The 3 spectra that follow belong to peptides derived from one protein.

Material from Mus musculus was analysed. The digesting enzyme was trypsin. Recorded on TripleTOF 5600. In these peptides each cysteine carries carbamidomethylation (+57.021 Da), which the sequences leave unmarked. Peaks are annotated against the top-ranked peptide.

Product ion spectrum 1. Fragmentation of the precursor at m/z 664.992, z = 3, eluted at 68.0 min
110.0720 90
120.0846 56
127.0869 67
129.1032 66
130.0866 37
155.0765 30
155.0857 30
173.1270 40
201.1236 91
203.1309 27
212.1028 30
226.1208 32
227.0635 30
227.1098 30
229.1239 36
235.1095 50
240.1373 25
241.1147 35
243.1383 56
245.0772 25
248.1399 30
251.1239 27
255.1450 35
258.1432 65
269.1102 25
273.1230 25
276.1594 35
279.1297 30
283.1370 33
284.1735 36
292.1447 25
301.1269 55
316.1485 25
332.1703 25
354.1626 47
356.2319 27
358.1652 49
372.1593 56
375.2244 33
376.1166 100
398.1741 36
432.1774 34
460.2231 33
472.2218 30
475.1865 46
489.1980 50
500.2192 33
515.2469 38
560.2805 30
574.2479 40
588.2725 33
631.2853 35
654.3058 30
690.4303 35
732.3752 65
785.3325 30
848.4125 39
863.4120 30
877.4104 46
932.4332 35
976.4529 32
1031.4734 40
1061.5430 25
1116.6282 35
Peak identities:
m/z 110.0720: immonium H
m/z 127.0869: a2
m/z 129.1032: y1-H2O
m/z 130.0866: y1-NH3
m/z 212.1028: b3
m/z 255.1450: a4
m/z 258.1432: y2-H2O
m/z 276.1594: y2
m/z 283.1370: b4
m/z 375.2244: y3
m/z 376.1166: int MED
m/z 475.1865: int VMED
m/z 489.1980: int MEDL
m/z 631.2853: b12++
m/z 654.3058: b7
m/z 732.3752: y6
m/z 785.3325: b8
m/z 863.4120: y7
m/z 1031.4734: b10
m/z 1061.5430: y9
Best candidate: GPGAAYHMFVVMEDLVEK
Certainty: very strong, 99%

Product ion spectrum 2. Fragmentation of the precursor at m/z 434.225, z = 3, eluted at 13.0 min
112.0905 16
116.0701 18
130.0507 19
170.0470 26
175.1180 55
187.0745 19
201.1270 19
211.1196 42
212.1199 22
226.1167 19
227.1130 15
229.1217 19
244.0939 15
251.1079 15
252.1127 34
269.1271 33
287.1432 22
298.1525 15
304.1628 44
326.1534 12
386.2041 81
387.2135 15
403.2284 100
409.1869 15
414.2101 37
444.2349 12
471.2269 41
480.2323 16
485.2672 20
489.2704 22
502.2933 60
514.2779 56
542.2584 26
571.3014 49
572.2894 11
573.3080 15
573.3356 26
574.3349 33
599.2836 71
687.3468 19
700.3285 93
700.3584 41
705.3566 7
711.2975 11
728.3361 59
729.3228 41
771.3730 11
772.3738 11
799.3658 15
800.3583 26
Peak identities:
m/z 175.1180: y1
m/z 211.1196: b2-NH3
m/z 227.1130: b5-H2O++
m/z 244.0939: int GEG
m/z 304.1628: y2
m/z 386.2041: y3-NH3
m/z 403.2284: y3
m/z 414.2101: b4
m/z 444.2349: y9++
m/z 471.2269: b5
m/z 485.2672: y4-NH3
m/z 502.2933: y4
m/z 542.2584: b6
m/z 573.3356: y5
m/z 599.2836: b7
m/z 711.2975: b8-NH3
m/z 728.3361: b8
m/z 771.3730: a9
m/z 772.3738: a9 iso1
m/z 799.3658: b9
Best candidate: ARGEGAGEAVVER
Certainty: very strong, 99%

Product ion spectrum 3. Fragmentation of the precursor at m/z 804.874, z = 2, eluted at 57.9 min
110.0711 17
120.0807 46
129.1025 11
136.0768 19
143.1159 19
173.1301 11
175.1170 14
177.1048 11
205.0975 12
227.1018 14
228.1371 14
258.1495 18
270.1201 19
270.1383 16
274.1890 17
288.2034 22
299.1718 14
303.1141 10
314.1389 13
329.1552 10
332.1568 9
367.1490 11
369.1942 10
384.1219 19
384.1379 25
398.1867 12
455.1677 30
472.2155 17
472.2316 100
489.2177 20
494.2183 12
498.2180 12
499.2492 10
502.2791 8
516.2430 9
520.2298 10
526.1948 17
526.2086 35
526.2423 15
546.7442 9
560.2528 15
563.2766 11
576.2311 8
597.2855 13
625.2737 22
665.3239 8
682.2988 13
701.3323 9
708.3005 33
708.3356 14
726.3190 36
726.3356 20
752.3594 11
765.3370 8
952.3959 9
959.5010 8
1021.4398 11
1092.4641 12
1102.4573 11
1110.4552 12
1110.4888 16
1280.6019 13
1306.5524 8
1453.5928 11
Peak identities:
m/z 110.0711: immonium H
m/z 120.0807: immonium F
m/z 136.0768: immonium Y
m/z 329.1552: y2
m/z 384.1379: b3
m/z 455.1677: b4
m/z 499.2492: y4
m/z 520.2298: b10++
m/z 526.2086: b5
m/z 546.7442: b11-H2O++
m/z 597.2855: a6
m/z 625.2737: b6
m/z 708.3005: b7-H2O
m/z 726.3190: b7
m/z 1021.4398: b10-H2O
m/z 1092.4641: b11-H2O
m/z 1110.4888: b11
m/z 1280.6019: b13
Best candidate: DMHAAVTPESAIGFY
Certainty: very strong, 99%

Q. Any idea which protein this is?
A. Intraflagellar transport protein 57 homolog (Ift57, Q8BXG3).

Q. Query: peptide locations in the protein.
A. ARGEGAGEAVVER (20-32), GPGAAYHMFVVMEDLVEK (33-50), DMHAAVTPESAIGFY (415-429).

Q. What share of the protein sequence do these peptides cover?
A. 46 of the 429 residues, or 11%.